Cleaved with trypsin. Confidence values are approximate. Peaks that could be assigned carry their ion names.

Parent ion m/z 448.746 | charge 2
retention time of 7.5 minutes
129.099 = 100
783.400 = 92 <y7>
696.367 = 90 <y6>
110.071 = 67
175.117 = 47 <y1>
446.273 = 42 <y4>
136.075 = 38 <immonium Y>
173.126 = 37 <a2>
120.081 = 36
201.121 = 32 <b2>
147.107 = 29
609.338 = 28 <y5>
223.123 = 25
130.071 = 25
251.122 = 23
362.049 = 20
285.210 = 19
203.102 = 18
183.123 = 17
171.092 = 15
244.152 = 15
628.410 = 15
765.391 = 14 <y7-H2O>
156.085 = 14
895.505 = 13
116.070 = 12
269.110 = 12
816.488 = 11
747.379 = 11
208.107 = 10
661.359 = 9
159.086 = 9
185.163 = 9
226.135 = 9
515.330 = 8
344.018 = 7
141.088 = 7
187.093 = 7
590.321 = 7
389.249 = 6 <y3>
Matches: {"LSSYGTIR": "99%"}
Modifications: none; Formula: C39H65N11O13; Theoretical neutral mass: 895.4763 Da; Cleavages seen: 6 of 7; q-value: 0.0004; Measured neutral mass: 895.477 Da; Stretches of unproven order: T6-I7